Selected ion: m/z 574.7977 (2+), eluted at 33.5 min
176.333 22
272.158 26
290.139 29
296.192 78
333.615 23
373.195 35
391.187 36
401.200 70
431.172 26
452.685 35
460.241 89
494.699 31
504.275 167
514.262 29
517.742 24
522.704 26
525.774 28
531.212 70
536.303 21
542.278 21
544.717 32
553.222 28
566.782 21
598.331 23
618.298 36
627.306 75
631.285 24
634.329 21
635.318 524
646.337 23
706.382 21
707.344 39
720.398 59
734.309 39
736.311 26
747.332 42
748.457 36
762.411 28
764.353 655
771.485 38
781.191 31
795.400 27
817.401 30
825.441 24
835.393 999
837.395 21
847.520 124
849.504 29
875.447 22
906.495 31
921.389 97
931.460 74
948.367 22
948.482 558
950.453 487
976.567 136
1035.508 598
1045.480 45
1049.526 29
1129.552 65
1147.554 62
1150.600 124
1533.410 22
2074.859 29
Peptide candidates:
1) ISLAEMITDR	0.99
Formula: C48H85N13O17S | Theoretical neutral mass: 1147.5907 Da | Matched intensity: 63% | Cleavages seen: 8 of 9 | Taxon: Periconia digitata | Precursor neutral mass: 1147.581 Da
Fragment matches:
176.333 22 unassigned
272.158 26 SLA internal
290.139 29 y2
296.192 78 b3-H2O
333.615 23 unassigned
373.195 35 unassigned
391.187 36 y3
401.200 70 SLAE internal
431.172 26 unassigned
452.685 35 unassigned
460.241 89 unassigned
494.699 31 unassigned
504.275 167 y4
514.262 29 unassigned
517.742 24 unassigned
522.704 26 unassigned
525.774 28 unassigned
531.212 70 unassigned
536.303 21 unassigned
542.278 21 unassigned
544.717 32 unassigned
553.222 28 unassigned
566.782 21 unassigned
598.331 23 unassigned
618.298 36 y5-NH3
627.306 75 b6-H2O
631.285 24 unassigned
634.329 21 unassigned
635.318 524 y5
646.337 23 unassigned
706.382 21 unassigned
707.344 39 unassigned
720.398 59 unassigned
734.309 39 unassigned
736.311 26 unassigned
747.332 42 y6-NH3
748.457 36 unassigned
762.411 28 unassigned
764.353 655 y6
771.485 38 unassigned
781.191 31 unassigned
795.400 27 unassigned
817.401 30 y7-H2O
825.441 24 unassigned
835.393 999 y7
837.395 21 unassigned
847.520 124 unassigned
849.504 29 unassigned
875.447 22 unassigned
906.495 31 unassigned
921.389 97 unassigned
931.460 74 y8-NH3
948.367 22 unassigned
948.482 558 y8
950.453 487 unassigned
976.567 136 unassigned
1035.508 598 y9
1045.480 45 unassigned
1049.526 29 unassigned
1129.552 65 unassigned
1147.554 62 unassigned
1150.600 124 unassigned
1533.410 22 unassigned
2074.859 29 unassigned

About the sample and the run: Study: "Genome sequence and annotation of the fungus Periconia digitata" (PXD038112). Taxon: Periconia digitata. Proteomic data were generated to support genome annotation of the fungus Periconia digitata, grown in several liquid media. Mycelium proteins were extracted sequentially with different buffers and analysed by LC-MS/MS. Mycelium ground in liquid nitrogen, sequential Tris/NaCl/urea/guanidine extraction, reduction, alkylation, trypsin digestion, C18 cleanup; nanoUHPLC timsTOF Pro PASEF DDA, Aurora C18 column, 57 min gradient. Conditions of this sample: strain: Y3 (CNCM I-4278); material: mycelium. Protease for the digest: trypsin. The peptides were measured on timsTOF Pro.